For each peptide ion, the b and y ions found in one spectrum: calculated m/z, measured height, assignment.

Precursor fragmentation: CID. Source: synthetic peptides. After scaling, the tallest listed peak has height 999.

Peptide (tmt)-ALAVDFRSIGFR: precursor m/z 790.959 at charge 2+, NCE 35
301.207;60 <b(1)>
379.209;10 <y(3)>
414.291;70 <b(2)>
441.751;60 <y(7)++>
485.328;100 <b(3)>
492.293;20 <y(4)>
548.799;20 <y(9)++>
579.325;90 <y(5)>
584.397;110 <b(4)>
601.858;20 <b(9)++>
630.369;20 <b(10)++>
640.859;20 <y(11)++>
699.424;999 <b(5)>
703.903;80 <b(11)++>
735.426;20 <y(6)>
846.492;10 <b(6)>
882.494;579 <y(7)>
997.521;40 <y(8)>
1002.593;40 <b(7)>
1089.625;10 <b(8)>
1096.590;20 <y(9)>
1167.627;20 <y(10)>
1202.709;10 <b(9)>
1280.711;10 <y(11)>
1406.799;70 <b(11)>

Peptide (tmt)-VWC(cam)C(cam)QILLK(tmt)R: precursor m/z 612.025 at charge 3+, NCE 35
175.119;30 <y(1)>
266.692;20 <y(2)++>
323.234;50 <y(3)++>
329.239;350 <b(1)>
379.776;80 <y(4)++>
436.318;90 <y(5)++>
500.347;70 <y(6)++>
515.318;340 <b(2)>
532.377;90 <y(2)>
580.363;160 <y(7)++>
645.461;90 <y(3)>
660.378;260 <y(8)++>
675.349;330 <b(3)>
753.418;999 <y(9)++>
758.545;160 <y(4)>
830.478;529 <b(9)++>
835.379;80 <b(4)>
871.629;60 <y(5)>
963.438;250 <b(5)>
999.688;20 <y(6)>
1076.522;110 <b(6)>
1159.718;20 <y(7)>
1189.606;60 <b(7)>
1302.690;40 <b(8)>
1319.749;50 <y(8)>
1505.828;20 <y(9)>

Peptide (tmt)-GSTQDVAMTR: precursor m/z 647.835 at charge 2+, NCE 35
276.167;20 <y(2)>
287.192;50 <b(1)>
346.673;20 <y(6)++>
374.224;20 <b(2)>
407.207;20 <y(3)>
410.703;10 <y(7)++>
461.227;20 <y(8)++>
475.271;30 <b(3)>
478.244;50 <y(4)>
504.743;30 <y(9)++>
577.313;889 <y(5)>
603.330;70 <b(4)>
692.340;30 <y(6)>
718.357;999 <b(5)>
817.425;110 <b(6)>
820.398;30 <y(7)>
888.462;190 <b(7)>
921.446;30 <y(8)>
1008.478;40 <y(9)>
1019.503;80 <b(8)>
1120.551;50 <b(9)>

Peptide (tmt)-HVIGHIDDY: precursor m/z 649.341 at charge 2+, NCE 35
297.108;30 <y(2)>
367.229;70 <b(1)>
387.235;460 <b(5)++>
443.777;200 <b(6)++>
466.298;160 <b(2)>
501.290;579 <b(7)++>
525.219;40 <y(4)>
558.804;999 <b(8)++>
579.382;320 <b(3)>
636.403;150 <b(4)>
662.278;40 <y(5)>
719.299;150 <y(6)>
773.462;210 <b(5)>
832.384;70 <y(7)>
886.546;50 <b(6)>
931.452;20 <y(8)>
1001.573;10 <b(7)>

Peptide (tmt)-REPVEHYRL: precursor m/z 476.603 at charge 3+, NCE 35
193.639;166 <b(1)++>
258.161;666 <b(2)++>
356.221;166 <b(4)++>
420.742;999 <b(5)++>
451.266;166 <y(3)>
457.248;666 <y(7)++>
489.272;500 <b(6)++>
570.804;166 <b(7)++>
588.325;500 <y(4)>
717.368;166 <y(5)>
913.489;166 <y(7)>

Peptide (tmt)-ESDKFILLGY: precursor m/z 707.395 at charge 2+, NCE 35
239.103;30 <y(2)>
352.187;90 <y(3)>
359.213;10 <b(1)>
465.271;110 <y(4)>
475.263;30 <b(6)++>
531.805;320 <b(7)++>
578.355;20 <y(5)>
588.347;999 <b(8)++>
616.858;789 <b(9)++>
689.367;110 <b(4)>
725.423;10 <y(6)>
836.435;50 <b(5)>
949.519;260 <b(6)>
1055.577;10 <y(9)>
1062.603;290 <b(7)>
1175.687;20 <b(8)>

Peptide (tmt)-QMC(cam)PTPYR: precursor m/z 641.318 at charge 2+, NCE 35
338.182;10 <y(2)>
358.229;470 <b(1)>
435.235;200 <y(3)>
462.707;20 <y(7)++>
489.269;330 <b(2)>
536.283;40 <y(4)>
649.300;410 <b(3)>
746.353;50 <b(4)>
793.366;340 <y(6)>
847.400;999 <b(5)>
924.407;619 <y(7)>
1107.516;350 <b(7)>

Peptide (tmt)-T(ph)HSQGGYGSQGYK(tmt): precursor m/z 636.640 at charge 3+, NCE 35
362.713;30 <y(4)++>
376.276;400 <y(1)>
382.171;40 <b(4)++>
406.229;30 <y(5)++>
411.184;70 <b(1)>
434.740;10 <y(6)++>
439.192;150 <b(6)++>
516.272;70 <y(7)++>
520.724;270 <b(7)++>
539.339;340 <y(2)>
544.782;60 <y(8)++>
548.243;60 <b(2)>
549.234;220 <b(8)++>
573.293;90 <y(9)++>
592.750;330 <b(9)++>
596.361;999 <y(3)>
656.780;320 <b(10)++>
680.838;60 <y(11)++>
685.290;270 <b(11)++>
724.419;220 <y(4)>
749.368;30 <y(12)++>
763.334;80 <b(4)>
766.822;230 <b(12)++>
811.451;130 <y(5)>
820.355;40 <b(5)>
868.473;270 <y(6)>
877.377;70 <b(6)>
1031.536;20 <y(7)>
1040.440;60 <b(7)>
1088.557;20 <y(8)>
1097.461;40 <b(8)>
1145.579;20 <y(9)>